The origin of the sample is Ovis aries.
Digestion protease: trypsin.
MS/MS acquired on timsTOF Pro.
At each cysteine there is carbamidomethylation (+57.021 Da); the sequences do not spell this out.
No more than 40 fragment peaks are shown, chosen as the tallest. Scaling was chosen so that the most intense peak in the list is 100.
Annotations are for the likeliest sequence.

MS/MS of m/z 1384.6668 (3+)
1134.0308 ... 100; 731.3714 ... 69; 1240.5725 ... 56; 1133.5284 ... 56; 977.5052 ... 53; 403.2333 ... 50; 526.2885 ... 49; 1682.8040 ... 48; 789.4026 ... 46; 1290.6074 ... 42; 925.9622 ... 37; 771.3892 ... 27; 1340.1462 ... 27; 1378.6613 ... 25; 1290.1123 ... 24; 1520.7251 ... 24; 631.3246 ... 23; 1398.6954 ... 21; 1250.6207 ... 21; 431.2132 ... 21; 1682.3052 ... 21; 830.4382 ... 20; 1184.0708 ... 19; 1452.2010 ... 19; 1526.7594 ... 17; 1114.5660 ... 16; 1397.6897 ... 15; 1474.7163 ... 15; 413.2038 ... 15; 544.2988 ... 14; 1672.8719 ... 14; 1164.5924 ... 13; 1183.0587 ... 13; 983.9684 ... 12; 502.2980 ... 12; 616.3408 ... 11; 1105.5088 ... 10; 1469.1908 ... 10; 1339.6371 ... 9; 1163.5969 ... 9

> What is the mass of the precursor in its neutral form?
4150.979 Da [(m/z − 1.00728) × 3].

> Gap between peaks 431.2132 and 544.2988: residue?
It works out to 113.0856, which fits leucine or isoleucine (L/I) (residue mass 113.0841).

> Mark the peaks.
y3 +EVR at 403.2333 | y4 +V at 502.2980 | y5 +N at 616.3408 | y6 +D at 731.3714 | y7 +V at 830.4382 | y8 +F at 977.5052 | y9 +W at 1163.5969 | y10 +S at 1250.6207 | y11 +F at 1397.6897 | y15^2 at 925.9622 | y19^2 at 1133.5284 | y20^2 +V at 1183.0587 | y21^2 +D at 1240.5725 | y22^2 +V at 1290.1123 | y23^2 +V at 1339.6371 | y25^2 +CV at 1469.1908 | y29^2 at 1682.3052 | b4 at 431.2132 | b5 +I at 544.2988 | b6 +S at 631.3246 | b8 +GT at 789.4026 | b11 +PEV at 1114.5660 | b14 +TCV at 1474.7163 | b16 +VV at 1672.8719 | b4-H2O at 413.2038 | b5-H2O at 526.2885 | b8-H2O at 771.3892 | precursor-H2O^3 at 1378.6613 | y19^2 iso1 at 1134.0308 | y22^2 iso1 at 1290.6074 | y23^2 iso1 at 1340.1462 | y11 iso1 at 1398.6954 | y29^2 iso1 at 1682.8040

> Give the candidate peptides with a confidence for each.
DTLTISGTPEVTCVVVDVGQDDPEVQFSWFVDNVEVR
Estimated confidence: 99%

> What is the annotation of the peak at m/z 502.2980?
That peak, m/z 502.2980, is y4: the last 4 residues (VEVR), charge 1+.